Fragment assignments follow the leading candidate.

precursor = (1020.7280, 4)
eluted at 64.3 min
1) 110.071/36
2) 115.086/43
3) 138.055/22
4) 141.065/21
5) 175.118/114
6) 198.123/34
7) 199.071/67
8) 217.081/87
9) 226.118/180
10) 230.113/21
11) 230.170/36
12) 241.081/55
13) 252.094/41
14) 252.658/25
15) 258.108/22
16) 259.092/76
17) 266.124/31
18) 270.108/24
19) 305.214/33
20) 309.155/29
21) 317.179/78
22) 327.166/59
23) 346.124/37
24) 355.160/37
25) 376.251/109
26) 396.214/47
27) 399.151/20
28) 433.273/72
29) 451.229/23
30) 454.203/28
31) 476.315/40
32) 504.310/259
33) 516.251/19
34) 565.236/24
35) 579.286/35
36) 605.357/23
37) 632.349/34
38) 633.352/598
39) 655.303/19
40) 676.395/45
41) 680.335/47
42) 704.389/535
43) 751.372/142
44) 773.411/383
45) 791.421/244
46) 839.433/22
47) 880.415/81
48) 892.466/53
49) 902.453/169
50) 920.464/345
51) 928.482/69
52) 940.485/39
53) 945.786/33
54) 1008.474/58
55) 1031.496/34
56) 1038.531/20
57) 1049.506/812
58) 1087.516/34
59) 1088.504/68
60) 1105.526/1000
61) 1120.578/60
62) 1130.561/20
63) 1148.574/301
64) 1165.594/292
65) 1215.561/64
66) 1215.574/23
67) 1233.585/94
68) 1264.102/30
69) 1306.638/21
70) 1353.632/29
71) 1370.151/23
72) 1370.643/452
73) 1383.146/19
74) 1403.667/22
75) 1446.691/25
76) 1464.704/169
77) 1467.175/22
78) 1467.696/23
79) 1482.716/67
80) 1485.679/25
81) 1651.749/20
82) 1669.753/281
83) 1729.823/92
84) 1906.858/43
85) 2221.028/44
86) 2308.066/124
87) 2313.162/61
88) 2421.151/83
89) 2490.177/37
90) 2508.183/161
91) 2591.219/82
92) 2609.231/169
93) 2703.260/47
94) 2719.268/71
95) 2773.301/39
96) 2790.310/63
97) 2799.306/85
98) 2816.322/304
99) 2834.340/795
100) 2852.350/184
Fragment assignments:
  110.071 Imm-H
  175.118 y1+
  199.071 int. SE-H2O
  217.081 int. SE
  226.118 y3++
  230.113 int. QT
  241.081 int. EE-H2O
  258.108 int. QE
  259.092 int. EE
  266.124 int. HQ
  305.214 whole tag
  309.155 int. PQT-H2O
  327.166 int. PQT
  346.124 int. SEE
  355.160 int. PQE
  376.251 b1+
  433.273 b2+
  451.229 y3+
  476.315 a3+
  504.310 b3+
  565.236 int. PSDHQ
  579.286 y4+
  605.357 a4+
  633.352 b4+
  655.303 int. PQEATQ
  676.395 a5+
  680.335 y5+
  704.389 b5+
  751.372 y6+
  773.411 b6-H2O+
  791.421 b6+
  880.415 y7+
  892.466 a7+
  902.453 b7-H2O+
  920.464 b7+
  1008.474 y8+
  1031.496 b8-H2O+
  1038.531 b18++
  1049.506 b8+
  1087.516 y9-H2O+
  1088.504 y9-NH3+
  1105.526 y9+
  1120.578 a9+
  1130.561 b9-H2O+
  1148.574 b9+
  1215.574 y10-H2O+
  1233.585 y10+
  1306.638 b24-H3PO4++
  1370.643 y11+
  1485.679 y12+
  1651.749 y14-H2O+
  1669.753 y14+
  1906.858 y17-H3PO4+
  2221.028 y20-H3PO4+
  2308.066 y21-H3PO4+
  2313.162 b21-H3PO4+
  2421.151 y22-H3PO4+
  2490.177 b22-H2O+
  2508.183 b22+
  2609.231 y24-H3PO4+
  2834.340 y26-H3PO4+
Candidates:
  [+304.2071]-AGAEASEEVPQTSLSSARPGT[+79.9663]PSDHQPQEATQFER [probable]
Modifications: a TMTpro tag on the N-terminus and phosphorylation on T21
Precursor mass error: -0.0 ppm
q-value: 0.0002
Source protein: GRB10-interacting GYF protein 2 (Gigyf2, Q6Y7W8)
Residues: 363-397
Precursor neutral mass: 4078.883 Da
Residues whose order the peaks leave open: P10-R18, P19-T21, F33-E34

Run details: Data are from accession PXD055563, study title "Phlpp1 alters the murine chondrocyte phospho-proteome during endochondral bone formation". Sample source (organism): Mus musculus. Experimental condition: material: chondrocytes; extract: phosphopeptide enriched (Fe-NTA); fraction: 04. Protease used: trypsin. Data were collected on Orbitrap Fusion Lumos.